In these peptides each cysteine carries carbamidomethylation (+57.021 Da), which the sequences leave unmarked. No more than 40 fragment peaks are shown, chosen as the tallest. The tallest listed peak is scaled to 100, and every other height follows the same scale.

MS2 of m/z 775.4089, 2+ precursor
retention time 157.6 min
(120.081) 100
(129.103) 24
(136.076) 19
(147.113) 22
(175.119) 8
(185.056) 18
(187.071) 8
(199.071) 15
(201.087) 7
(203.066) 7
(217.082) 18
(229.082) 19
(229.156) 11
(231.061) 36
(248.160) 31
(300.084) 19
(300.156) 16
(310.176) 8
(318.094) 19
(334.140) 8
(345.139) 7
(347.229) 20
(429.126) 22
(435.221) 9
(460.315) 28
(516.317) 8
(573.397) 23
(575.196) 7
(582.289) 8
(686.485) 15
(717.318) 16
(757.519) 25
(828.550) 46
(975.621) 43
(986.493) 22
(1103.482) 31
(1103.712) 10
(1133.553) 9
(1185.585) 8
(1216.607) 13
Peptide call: N(+0.98)DSEQFAALLLVTK
Est. probability: 99%
Mods: deamidation on N1
Molecular formula: C69H112N16O24
Monoisotopic mass: 1548.8035 Da
Mass error: -0.2 ppm
Intensity explained: 68%
Organism: Mus musculus
Residues whose order the peaks leave open: N1-D2, E4-Q5
Interpreted peaks:
y1 +K: 147.113
y2 +T: 248.160
y3 +V: 347.229
y4 +L: 460.315
y5 +L: 573.397
y6 +L: 686.485
y7 +A: 757.519
y8 +A: 828.550
y9 +F: 975.621
b2 +N(+0.98)D: 231.061
b3 +S: 318.094
b5 +EQ: 575.196
y1-H2O: 129.103
b3-H2O: 300.084
b4-H2O: 429.126
b11-H2O: 1185.585
a2: 203.066
internal SE-H2O: 199.071
internal SE: 217.082
internal SEQ: 345.139
Imm-F: 120.081

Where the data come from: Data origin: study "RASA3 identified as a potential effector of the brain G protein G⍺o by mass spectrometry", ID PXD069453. Organism of origin: Mus musculus. Experimental condition: material: whole brain lysate immunoprecipitate; treatment: anti-Gαo IP, GDP; dose: 100 µM nucleotide; extract: gel plug in-gel tryptic digest. Protease used: trypsin. The instrument used was Q Exactive Plus.